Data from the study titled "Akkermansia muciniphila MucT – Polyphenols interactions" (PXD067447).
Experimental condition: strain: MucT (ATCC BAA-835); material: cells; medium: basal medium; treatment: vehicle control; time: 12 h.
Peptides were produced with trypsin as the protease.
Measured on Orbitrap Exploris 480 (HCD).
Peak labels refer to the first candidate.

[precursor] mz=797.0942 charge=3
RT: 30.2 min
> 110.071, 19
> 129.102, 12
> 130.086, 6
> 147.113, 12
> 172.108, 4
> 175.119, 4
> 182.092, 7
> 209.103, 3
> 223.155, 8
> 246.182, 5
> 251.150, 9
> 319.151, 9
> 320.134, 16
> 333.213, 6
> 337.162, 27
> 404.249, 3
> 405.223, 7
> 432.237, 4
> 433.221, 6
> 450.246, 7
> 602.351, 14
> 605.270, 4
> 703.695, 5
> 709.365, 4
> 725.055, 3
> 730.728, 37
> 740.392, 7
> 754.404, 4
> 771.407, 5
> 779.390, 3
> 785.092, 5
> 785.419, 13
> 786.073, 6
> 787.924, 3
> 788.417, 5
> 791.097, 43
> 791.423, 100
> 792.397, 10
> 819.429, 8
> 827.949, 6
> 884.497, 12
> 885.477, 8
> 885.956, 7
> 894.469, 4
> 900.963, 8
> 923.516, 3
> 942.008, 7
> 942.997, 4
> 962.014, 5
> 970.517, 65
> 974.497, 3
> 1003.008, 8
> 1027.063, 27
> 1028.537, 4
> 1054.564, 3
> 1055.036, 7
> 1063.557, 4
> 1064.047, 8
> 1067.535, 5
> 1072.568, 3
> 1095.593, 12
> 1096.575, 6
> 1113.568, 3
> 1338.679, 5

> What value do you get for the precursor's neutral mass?
Computed: 2388.261 Da. Method: (m/z − 1.00728) × 3.

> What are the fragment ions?
791.423  precursor-NH3+++
970.517  y18++
791.097  precursor-H2O+++
730.728  y20+++
1027.063  y19++
337.162  b3+
110.071  immonium H
320.134  b3-NH3+
602.351  y6+
147.113  y1+
884.497  y16++
129.102  y1-H2O+
1095.593  y20++
319.151  b3-H2O+
251.150  internal HI
885.477  b16-H2O++
1064.047  b20-NH3++
223.155  internal HI-CO
819.429  y15-NH3++
450.246  b4+
182.092  b2-H2O+
942.008  y17++
885.956  b16-NH3++
827.949  y15++
433.221  b4-NH3+
130.086  y1-NH3+
333.213  y3+
771.407  y14++
246.182  y2+
962.014  y18-NH3++
605.270  b6-NH3+
1063.557  b20-H2O++
432.237  b4-H2O+
754.404  y21+++
894.469  b16++
942.997  b17++
172.108  a2+
1113.568  b21-NH3++
209.103  internal AH
1072.568  b20++
404.249  y4+

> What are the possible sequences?
QAHIGDIITCHIRESIPTASVK
Match confidence: firm